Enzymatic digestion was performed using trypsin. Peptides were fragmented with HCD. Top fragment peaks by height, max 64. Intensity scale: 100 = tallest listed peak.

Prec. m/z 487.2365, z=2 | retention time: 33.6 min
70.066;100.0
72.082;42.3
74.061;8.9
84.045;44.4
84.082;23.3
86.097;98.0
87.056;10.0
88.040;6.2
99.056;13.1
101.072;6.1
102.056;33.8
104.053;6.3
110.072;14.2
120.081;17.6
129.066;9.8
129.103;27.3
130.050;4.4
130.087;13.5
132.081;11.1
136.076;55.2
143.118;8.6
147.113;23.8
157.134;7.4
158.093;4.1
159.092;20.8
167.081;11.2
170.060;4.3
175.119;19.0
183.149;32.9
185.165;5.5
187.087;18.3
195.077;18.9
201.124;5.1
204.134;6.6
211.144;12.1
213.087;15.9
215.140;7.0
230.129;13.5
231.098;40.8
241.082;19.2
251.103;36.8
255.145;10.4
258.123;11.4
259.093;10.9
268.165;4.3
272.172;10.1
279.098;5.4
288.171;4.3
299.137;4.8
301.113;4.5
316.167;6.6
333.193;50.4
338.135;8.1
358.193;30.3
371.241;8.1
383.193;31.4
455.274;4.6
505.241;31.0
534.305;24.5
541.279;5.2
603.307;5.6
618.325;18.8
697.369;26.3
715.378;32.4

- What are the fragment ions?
  y1 (147.113) | y2 (333.193) | y4 (505.241) | y5 (618.325) | y6 (715.378) | y6++ (358.193) | b2 (259.093) | y1-H2O (129.103) | y1-NH3 (130.087) | y2-NH3 (316.167) | y6-H2O (697.369) | b2-H2O (241.082) | b3-H2O (338.135) | a1 (102.056) | a2 (231.098) | int PL-CO (183.149) | int PL (211.144) | int PLG (268.165) | int PLGD (383.193) | Imm-P (70.066) | Imm-E-H2O (84.045) | Imm-K-NH3 (84.082) | Imm-L/I (86.097) | Imm-D (88.040) | Imm-W (159.092)

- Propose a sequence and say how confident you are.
  EEPLGDWK
Match confidence: confident
Runners-up: none

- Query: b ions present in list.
  b2.

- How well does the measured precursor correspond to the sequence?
  Using the theoretical m/z of 487.2349, one obtains an error of +3.3 ppm.

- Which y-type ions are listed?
  y1, y2, y4, y5 and y6.